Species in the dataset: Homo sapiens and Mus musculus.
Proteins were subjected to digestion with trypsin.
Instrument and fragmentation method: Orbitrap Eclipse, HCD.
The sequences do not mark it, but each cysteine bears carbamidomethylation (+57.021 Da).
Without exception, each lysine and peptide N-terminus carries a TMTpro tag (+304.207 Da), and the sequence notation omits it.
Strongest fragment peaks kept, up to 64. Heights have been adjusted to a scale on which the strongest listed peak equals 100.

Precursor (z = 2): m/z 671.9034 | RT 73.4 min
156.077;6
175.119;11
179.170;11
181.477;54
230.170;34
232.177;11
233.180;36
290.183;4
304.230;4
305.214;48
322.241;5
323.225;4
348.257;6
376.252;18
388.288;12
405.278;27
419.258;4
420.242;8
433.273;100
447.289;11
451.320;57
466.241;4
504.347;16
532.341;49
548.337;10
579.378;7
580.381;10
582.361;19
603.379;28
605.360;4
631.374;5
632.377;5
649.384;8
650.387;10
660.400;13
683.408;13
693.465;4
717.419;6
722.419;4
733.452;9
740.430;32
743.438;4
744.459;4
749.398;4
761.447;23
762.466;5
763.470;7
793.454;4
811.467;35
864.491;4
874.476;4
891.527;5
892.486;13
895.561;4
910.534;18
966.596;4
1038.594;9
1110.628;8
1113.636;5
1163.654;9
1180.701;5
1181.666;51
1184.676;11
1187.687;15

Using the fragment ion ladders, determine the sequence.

The precursor at m/z 671.9034 with charge 2+ has a neutral mass of 1341.792 Da.

y-ion ladder, read starting at the C-terminus, from H2O plus a proton (19.018):
y1 451.320: +432.302 = K(+304.21)
y2 582.361: +131.041 = M
y3 683.408: +101.047 = T
y4 740.430: +57.022 = G
y5 811.467: +71.037 = A
y6 910.534: +99.067 = V
MH+ - last y ion: 432.27 = Q with the terminal +304.21

b ladder, starting at 1.007 for a proton, read from the N-terminus:
b1 433.273: +432.266 = Q with the terminal +304.21
b2 532.341: +99.068 = V
b3 603.379: +71.038 = A
b4 660.400: +57.021 = G
b5 761.447: +101.047 = T
b6 892.486: +131.039 = M
Going from the last b ion to the whole peptide (MH+ minus water): 432.30 = K(+304.21)

Calculated mass 1341.794 Da; matched peptide QVAGTMK.

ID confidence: 99%
Annotation:
y(1)	451.320
y(2)	582.361
y(3)	683.408
y(4)	740.430
y(5)	811.467
y(6)	910.534
b(1)	433.273
b(2)	532.341
b(3)	603.379
b(4)	660.400
b(5)	761.447
b(6)	892.486
y(4)-H2O	722.419
y(5)-H2O	793.454
b(5)-H2O	743.438
b(6)-H2O	874.476
a(1)	405.278
a(2)	504.347
a(5)	733.452
a(6)	864.491
cleaved tag	305.214